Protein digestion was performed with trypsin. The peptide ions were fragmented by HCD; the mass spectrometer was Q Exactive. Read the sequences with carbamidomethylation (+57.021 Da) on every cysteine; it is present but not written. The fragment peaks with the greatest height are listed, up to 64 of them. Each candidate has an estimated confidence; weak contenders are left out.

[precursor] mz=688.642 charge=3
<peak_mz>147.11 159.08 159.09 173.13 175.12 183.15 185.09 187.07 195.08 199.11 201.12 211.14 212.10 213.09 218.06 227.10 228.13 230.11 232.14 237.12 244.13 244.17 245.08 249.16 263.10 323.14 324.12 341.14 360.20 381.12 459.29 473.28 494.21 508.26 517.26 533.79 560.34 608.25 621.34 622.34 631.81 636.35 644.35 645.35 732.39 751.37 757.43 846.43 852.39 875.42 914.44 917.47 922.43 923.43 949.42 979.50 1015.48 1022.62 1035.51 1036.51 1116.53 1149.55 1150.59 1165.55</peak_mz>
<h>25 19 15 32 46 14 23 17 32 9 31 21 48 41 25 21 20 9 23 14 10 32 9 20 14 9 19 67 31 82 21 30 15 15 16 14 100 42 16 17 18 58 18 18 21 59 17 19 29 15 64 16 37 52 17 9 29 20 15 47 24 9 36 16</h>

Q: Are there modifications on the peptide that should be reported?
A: No modifications to list.

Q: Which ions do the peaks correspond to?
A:
* 175.12 = y1
* 218.06 = b2
* 232.14 = y2
* 341.14 = internal PDQ
* 360.20 = y3
* 381.12 = b3
* 473.28 = y4
* 494.21 = b4
* 608.25 = b5
* 636.35 = y5
* 751.37 = y6
* 914.44 = y7
* 1015.48 = y8
* 1116.53 = y9

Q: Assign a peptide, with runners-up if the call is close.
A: CGYINPDQTTYDYIQGR (prob. 99%)

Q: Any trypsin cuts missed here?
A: Zero missed sites.

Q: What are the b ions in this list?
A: b2, b3, b4 and b5.